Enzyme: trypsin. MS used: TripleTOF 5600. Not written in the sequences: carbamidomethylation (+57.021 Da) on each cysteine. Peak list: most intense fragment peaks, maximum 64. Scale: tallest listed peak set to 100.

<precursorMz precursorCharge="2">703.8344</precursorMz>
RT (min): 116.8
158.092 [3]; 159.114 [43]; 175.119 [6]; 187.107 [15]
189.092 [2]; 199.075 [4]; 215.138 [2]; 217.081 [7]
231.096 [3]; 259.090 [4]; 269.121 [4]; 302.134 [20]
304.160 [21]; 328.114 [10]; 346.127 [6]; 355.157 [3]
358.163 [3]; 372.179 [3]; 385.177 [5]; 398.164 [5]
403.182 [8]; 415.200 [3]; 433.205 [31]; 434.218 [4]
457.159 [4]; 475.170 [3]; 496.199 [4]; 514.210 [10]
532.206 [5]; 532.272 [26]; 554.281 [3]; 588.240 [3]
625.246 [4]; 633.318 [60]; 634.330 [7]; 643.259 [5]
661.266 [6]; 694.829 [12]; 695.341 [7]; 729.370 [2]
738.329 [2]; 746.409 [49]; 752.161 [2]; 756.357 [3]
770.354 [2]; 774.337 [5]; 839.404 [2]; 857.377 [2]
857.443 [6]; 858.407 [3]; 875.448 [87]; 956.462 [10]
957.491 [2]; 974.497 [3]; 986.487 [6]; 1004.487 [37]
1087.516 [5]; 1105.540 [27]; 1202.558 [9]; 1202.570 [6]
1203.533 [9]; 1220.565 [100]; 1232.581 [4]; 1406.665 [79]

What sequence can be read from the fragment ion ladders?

The neutral mass calculated from the precursor m/z 703.8344 and charge 2+ is 1405.654 Da.

From a start of water plus a proton (19.018), the y ions read from the C-terminal end:
y1 175.119: +156.101 = R
y2 304.160: +129.041 = E
y3 433.205: +129.045 = E
y4 532.272: +99.067 = V
y5 633.318: +101.046 = T
y6 746.409: +113.091 = L/I
y7 875.448: +129.039 = E
y8 1004.487: +129.039 = E
y9 1105.540: +101.053 = T
y10 1220.565: +115.025 = D
From the end of the y ladder to the whole peptide (MH+): 186.10 = possibly W, or S + V

b ladder from the N-terminus, baseline proton = 1.007:
b2 187.107: +186.100 = possibly S + V
b3 302.134: +115.027 = D
b4 403.182: +101.048 = T
b6 661.266: +258.084 = perhaps E + E

From these steps alone: <186.100>DTEELTVEER. L = Leu or Ile.

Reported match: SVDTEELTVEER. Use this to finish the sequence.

- SV: calculated 186.100, observed 186.100
Total: 1405.657 Da calculated, 1405.654 Da from the precursor.

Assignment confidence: 99%
Peaks accounted for: y1-17 = 158.092, a2 = 159.114, y1 = 175.119, b2 = 187.107, int LT = 215.138, int DT = 217.081, int TE = 231.096, int EE = 259.090, b3 = 302.134, y2 = 304.160, int DTE-18 = 328.114, int DTE = 346.127, int VEE = 358.163, b4 = 403.182, y3 = 433.205, int DTEE = 475.170, b5-18 = 514.210, y4 = 532.272, y5 = 633.318, b6-18 = 643.259, b6 = 661.266, parent-18^2+ = 694.829, y6-17 = 729.370, y6 = 746.409, b8-18 = 857.377, y7-18 = 857.443, y7 = 875.448, b9-18 = 956.462, y8-18 = 986.487, y8 = 1004.487, y9-18 = 1087.516, y9 = 1105.540, y10-18 = 1202.558, y10-17 = 1203.533, y10 = 1220.565, parent = 1406.665